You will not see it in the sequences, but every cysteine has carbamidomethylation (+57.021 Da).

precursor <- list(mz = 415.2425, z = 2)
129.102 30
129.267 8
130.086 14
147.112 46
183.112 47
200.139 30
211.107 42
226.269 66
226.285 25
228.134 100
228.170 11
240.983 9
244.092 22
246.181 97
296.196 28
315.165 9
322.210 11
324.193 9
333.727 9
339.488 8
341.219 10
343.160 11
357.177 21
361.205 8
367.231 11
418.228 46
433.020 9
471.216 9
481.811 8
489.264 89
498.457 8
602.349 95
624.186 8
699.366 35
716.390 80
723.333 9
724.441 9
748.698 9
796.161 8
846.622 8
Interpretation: LNLAGDVK
Match confidence: almost certain, 99%
Elemental formula: C36H64N10O12
Matched intensity: 71%
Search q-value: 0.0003
Protein match: glutamate--tRNA ligase (CHLRE_11g467547v5, A8JF35)
Annotated peaks:
147.112: y1
246.181: y2
361.205: y3
418.228: y4
489.264: y5
602.349: y6
716.390: y7
228.134: b2
341.219: b3
129.102: y1-H2O
130.086: y1-NH3
228.170: y2-H2O
699.366: y7-NH3
211.107: b2-NH3
324.193: b3-NH3
200.139: a2
244.092: int AGD
343.160: int AGDV
357.177: int LAGD

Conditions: Organisms in this study: Synechocystis sp. PCC 6803 and Chlamydomonas reinhardtii. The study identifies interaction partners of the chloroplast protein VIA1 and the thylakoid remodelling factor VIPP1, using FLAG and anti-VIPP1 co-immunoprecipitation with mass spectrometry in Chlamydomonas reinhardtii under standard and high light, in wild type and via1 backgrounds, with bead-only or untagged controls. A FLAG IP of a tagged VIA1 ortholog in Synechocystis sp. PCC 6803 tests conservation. Recorded for this sample: extract: co-immunoprecipitation eluate, in-gel trypsin digest. The protein sample was treated with trypsin for digestion. Fragmentation technique: HCD.